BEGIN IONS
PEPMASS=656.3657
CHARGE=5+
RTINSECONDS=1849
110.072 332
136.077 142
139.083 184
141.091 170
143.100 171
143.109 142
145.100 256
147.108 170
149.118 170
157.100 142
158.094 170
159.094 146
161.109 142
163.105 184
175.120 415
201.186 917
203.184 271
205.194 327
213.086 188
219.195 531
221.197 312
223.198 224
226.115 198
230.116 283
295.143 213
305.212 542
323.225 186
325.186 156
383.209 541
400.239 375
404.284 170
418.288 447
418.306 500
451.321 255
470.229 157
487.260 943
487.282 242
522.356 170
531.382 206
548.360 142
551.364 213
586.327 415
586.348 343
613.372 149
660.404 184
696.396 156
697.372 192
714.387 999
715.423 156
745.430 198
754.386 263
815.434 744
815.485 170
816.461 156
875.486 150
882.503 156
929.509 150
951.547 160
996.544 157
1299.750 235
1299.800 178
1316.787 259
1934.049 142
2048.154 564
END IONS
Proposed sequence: [iTRAQ8plex]-ILEARPLSDK[iTRAQ8plex]GSGDSSQITQVSPQR 0.90
Modified residues: an iTRAQ 8-plex tag on the N-terminus and an iTRAQ 8-plex tag on K10 | Formula: C125[13C]14H237N41[15N]2O47 | Monoisotopic mass: 3276.7887 Da | Mass error: +1.0 ppm | Intensity explained: 30% | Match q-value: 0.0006 | Order taken from the database: I1-L2, E3-D9, K10-D14, S15-I18, S22-Q24
Annotated peaks:
714.387  y6
487.260  y4
815.434  y7
2048.154  b14
305.212  intact tag
175.120  y1
586.327  y5
1299.750  b9
531.382  b2
158.094  y1-NH3
470.229  y4-NH3

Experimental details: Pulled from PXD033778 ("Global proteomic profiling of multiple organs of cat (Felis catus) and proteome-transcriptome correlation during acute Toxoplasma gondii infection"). The sample derives from Felis catus. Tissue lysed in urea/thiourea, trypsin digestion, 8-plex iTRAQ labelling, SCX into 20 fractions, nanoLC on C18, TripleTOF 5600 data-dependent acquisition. Recorded for this sample: time: 7 days post-infection. Cleavage enzyme: trypsin. Mass spectrometer: TripleTOF 5600.